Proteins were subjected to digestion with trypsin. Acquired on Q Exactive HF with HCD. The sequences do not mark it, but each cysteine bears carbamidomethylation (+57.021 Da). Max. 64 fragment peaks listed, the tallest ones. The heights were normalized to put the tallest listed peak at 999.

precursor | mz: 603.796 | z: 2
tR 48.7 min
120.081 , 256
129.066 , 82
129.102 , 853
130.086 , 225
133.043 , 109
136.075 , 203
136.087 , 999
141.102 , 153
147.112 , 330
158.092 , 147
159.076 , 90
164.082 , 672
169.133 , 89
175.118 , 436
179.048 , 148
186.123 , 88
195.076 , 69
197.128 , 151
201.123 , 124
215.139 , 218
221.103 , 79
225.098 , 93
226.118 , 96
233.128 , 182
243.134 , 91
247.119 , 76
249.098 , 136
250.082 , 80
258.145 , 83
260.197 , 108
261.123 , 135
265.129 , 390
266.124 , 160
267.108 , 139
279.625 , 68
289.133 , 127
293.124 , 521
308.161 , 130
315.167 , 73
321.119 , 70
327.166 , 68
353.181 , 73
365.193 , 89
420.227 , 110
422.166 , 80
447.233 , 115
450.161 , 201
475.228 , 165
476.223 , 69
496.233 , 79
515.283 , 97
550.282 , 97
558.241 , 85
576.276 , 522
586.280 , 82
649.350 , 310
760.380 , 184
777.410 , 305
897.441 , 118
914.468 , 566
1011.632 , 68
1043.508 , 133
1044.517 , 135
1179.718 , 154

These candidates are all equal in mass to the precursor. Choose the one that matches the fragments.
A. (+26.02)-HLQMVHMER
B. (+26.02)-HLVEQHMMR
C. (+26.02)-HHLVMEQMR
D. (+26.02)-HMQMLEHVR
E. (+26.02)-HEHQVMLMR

Select E ((+26.02)-HEHQVMLMR). Matched b and y ions: 3 for A, 3 for B, 3 for C, 3 for D and 10 for E.

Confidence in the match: fairly confident
Fragment annotation: 136.09 (a1); 164.08 (b1); 914.47 (y7); 293.12 (b2); 175.12 (y1); 265.13 (a2); 649.35 (y5); 777.41 (y6); 760.38 (y6-NH3); 266.12 (int(HQ)); 158.09 (y1-NH3); 267.11 (int(EH)); 249.10 (int(EH-H2O)); 1044.52 (y8 isotope); 1043.51 (y8); 289.13 (y2-NH3); 897.44 (y7-NH3); 550.28 (y4); 365.19 (int(HQV)); 558.24 (b4); 496.23 (int(HQVM)); 279.63 (b4++)